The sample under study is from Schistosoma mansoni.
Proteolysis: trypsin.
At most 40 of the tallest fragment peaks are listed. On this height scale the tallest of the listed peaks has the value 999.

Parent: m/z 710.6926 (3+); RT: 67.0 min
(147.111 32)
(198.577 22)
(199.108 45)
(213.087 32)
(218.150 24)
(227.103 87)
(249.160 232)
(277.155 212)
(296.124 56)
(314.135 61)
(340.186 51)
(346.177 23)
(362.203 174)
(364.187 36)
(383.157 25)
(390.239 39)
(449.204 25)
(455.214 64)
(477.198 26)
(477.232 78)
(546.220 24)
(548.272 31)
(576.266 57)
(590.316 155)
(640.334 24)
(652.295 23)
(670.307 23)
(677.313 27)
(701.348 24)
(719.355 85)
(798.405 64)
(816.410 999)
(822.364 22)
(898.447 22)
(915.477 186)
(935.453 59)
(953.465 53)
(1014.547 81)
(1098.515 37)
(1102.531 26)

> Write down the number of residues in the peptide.
19 amino acid residues.

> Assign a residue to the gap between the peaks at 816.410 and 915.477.
The gap comes to 99.067. The residue that fits is valine (V), residue mass 99.068.

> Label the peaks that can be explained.
816.410  y8
249.160  a2
277.155  b2
915.477  y9
362.203  y4
590.316  y6
227.103  int. PE
719.355  y7
1014.547  y10
477.232  y5
455.214  int. PELD
798.405  y8-H2O
314.135  int. PDT
935.453  b8-H2O
576.266  int. PDTYV
296.124  int. PDT-H2O
953.465  b8
340.186  int. PEL
199.108  int. PE-CO
390.239  b3
1098.515  b9-H2O
364.187  int. IYS
147.111  y1
213.087  int. PD
477.198  int. PDTY
701.348  y7-H2O
218.150  y2
640.334  b5
346.177  int. IYS-H2O
898.447  y9-NH3

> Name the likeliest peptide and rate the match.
{"LYIYSPDTYVVPELDGSAK": "high"}

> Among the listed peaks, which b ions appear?
b2, b3, b5 and b8.

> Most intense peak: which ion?
m/z 816.410 is identified as y8, representing the last 8 residues (PELDGSAK), charge 1+.